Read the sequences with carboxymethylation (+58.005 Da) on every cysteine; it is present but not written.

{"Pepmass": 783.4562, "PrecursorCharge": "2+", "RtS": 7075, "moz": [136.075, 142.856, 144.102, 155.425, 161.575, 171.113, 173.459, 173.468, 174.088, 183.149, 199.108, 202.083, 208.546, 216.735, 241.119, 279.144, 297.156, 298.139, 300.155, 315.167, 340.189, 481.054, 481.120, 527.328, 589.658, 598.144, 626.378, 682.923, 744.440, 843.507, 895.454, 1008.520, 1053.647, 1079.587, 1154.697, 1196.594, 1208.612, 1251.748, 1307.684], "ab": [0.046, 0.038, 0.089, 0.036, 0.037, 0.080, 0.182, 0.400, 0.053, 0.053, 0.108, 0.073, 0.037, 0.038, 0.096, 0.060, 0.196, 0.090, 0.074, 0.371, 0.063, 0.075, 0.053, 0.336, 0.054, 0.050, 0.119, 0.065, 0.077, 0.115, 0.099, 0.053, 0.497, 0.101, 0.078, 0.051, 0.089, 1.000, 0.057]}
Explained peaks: 744.44 (y(6)) | 843.51 (y(7)) | 1053.65 (y(9)) | 527.33 (y(9)²⁺) | 1154.70 (y(10)) | 1251.75 (y(11)) | 626.38 (y(11)²⁺) | 682.92 (y(12)²⁺) | 202.08 (b(2)) | 315.17 (b(3)) | 297.16 (b(3)-H2O) | 298.14 (b(3)-NH3) | 174.09 (a(2)) | 171.11 (int PT-CO) | 199.11 (int PT)
Best hit: NSLPTPIVNWLIAK
Certainty: very likely
Next best: none in contention
Modified residues: none; Monoisotopic mass: 1564.8977 Da; Error: +0.1 ppm; Matched intensity: 63%; Backbone bonds with an ion: 6 of 13; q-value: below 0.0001; Residues whose order the peaks leave open: N1-S2, P6-I7, N9-K14

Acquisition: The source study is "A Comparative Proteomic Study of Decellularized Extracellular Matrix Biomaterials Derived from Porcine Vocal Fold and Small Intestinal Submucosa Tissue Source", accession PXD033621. Species sampled: Sus scrofa. Conditions of this sample: material: vocal fold; treatment: decellularized. Protein digestion was performed with trypsin. Instrument | Orbitrap Fusion.